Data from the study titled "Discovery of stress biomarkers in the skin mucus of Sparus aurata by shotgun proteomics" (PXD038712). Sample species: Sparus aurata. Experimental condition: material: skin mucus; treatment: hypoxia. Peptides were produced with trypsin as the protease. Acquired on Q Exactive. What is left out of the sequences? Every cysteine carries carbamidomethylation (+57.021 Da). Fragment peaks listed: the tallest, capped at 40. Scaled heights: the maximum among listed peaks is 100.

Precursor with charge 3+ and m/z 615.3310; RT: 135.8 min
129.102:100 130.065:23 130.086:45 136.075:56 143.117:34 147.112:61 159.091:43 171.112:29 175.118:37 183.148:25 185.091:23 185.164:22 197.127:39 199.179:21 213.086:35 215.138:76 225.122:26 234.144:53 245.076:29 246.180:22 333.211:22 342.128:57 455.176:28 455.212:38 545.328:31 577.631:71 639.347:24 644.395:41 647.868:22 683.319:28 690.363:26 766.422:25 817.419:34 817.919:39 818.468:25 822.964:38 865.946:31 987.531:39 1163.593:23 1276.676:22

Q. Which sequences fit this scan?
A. IPDEIIDMVKEEVVSK - confident, 99%

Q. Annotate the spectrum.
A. 129.102 = y1-H2O | 130.086 = y1-NH3 | 147.112 = y1 | 183.148 = a2 | 234.144 = y2 | 333.211 = y3 | 342.128 = int(PDE) | 455.212 = b4 | 577.631 = y15^3 | 683.319 = int(PDEIID) | 690.363 = y6 | 817.419 = y14^2 | 817.919 = y14^2 iso1 | 865.946 = y15^2 | 1163.593 = y10 | 1276.676 = y11